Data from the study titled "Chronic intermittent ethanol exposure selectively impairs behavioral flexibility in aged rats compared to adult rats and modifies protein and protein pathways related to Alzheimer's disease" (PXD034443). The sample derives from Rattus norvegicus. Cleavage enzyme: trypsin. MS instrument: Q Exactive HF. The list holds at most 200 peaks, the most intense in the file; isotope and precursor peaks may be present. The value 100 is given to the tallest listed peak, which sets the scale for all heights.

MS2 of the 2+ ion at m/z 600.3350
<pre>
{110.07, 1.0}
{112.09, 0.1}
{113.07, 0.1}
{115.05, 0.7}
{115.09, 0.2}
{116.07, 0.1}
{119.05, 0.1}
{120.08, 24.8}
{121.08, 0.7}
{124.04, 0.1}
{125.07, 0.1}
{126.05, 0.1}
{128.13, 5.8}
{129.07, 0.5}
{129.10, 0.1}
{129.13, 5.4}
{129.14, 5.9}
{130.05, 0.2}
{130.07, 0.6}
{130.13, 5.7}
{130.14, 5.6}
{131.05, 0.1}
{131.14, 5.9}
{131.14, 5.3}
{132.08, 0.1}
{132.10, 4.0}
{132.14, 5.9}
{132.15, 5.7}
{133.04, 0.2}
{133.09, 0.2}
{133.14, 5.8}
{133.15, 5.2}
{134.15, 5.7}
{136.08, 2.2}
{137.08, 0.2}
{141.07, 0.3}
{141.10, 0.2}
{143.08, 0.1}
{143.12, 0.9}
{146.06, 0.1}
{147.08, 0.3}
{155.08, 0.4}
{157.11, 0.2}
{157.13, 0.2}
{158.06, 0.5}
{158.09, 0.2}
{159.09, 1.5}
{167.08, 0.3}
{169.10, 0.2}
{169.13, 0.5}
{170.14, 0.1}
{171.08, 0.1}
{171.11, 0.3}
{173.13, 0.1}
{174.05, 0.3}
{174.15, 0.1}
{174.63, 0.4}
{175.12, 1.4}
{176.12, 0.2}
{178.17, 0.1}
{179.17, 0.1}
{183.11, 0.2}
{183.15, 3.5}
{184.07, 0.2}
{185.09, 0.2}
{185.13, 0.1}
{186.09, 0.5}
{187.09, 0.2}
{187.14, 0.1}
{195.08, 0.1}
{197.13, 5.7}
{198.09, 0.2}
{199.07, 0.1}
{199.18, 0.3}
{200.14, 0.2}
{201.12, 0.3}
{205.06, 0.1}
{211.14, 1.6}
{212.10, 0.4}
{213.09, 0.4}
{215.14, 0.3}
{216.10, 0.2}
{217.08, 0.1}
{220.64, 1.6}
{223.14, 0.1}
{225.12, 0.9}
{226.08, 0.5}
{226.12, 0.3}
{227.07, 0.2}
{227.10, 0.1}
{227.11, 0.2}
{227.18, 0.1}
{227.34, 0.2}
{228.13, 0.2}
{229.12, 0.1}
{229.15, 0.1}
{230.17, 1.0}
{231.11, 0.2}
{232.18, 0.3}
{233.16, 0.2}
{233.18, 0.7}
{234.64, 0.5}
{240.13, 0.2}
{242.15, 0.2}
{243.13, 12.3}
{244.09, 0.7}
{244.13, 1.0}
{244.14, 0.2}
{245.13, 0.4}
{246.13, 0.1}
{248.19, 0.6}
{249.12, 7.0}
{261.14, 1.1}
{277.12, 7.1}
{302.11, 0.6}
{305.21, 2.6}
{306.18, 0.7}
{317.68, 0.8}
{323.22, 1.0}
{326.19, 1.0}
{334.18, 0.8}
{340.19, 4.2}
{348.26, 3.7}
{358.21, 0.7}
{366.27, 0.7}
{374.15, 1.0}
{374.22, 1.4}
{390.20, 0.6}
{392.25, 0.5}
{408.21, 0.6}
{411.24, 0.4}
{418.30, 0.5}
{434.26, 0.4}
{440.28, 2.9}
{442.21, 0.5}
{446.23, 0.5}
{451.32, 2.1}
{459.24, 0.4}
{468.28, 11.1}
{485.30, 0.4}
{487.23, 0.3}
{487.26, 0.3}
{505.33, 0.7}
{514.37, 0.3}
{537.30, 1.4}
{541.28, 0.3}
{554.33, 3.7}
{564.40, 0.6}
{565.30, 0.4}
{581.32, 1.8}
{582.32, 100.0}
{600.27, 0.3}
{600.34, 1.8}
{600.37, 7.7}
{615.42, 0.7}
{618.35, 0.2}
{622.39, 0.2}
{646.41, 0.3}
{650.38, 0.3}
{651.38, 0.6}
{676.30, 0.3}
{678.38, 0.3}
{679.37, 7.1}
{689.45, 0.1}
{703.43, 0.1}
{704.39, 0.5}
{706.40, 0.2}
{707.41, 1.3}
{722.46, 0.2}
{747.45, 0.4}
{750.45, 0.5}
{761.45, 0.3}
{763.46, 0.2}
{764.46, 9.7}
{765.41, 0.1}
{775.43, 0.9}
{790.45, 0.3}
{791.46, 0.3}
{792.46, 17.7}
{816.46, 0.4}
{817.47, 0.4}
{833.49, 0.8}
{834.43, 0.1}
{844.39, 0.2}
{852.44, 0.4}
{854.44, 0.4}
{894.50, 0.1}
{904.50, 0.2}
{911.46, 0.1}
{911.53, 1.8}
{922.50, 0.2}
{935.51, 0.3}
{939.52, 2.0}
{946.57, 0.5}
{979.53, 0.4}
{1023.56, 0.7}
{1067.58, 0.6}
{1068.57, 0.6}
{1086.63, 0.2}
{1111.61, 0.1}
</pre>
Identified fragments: 261.14: y2+ +EL | 408.21: y3+ +F | 618.35: y5+ +PL | 468.28: b1+ +(tmtpro)-Y | 582.32: b2+ +N | 679.37: b3+ +P | 792.46: b4+ +L | 939.52: b5+ +F | 1068.57: b6+ +E | 243.13: y2-H2O+ | 390.20: y3-H2O+ | 565.30: b2-NH3+ | 775.43: b4-NH3+ | 922.50: b5-NH3+ | 440.28: a1+ | 554.33: a2+ | 651.38: a3+ | 764.46: a4+ | 911.53: a5+ | 183.15: PL-CO internal | 211.14: PL internal | 212.10: NP internal | 249.12: FE-CO internal | 277.12: FE internal | 358.21: PLF internal | 487.26: PLFE internal | 120.08: immonium F | 136.08: immonium Y | 305.21: whole tag | 128.13: tag reporter | 129.13: tag reporter | 129.14: tag reporter | 130.13: tag reporter | 130.14: tag reporter | 131.14: tag reporter | 131.14: tag reporter | 132.14: tag reporter | 132.15: tag reporter | 133.14: tag reporter | 133.15: tag reporter | 134.15: tag reporter | 121.08: immonium F iso1 | 137.08: immonium Y iso1 | 244.14: y2-H2O+ iso1
Shortlist: {"(tmtpro)-YNPLFEL": "98%"}
Share of listed intensity explained: 77%
Taxon: Rattus norvegicus
Precursor neutral mass: 1198.655 Da
Residues the ladder does not order: none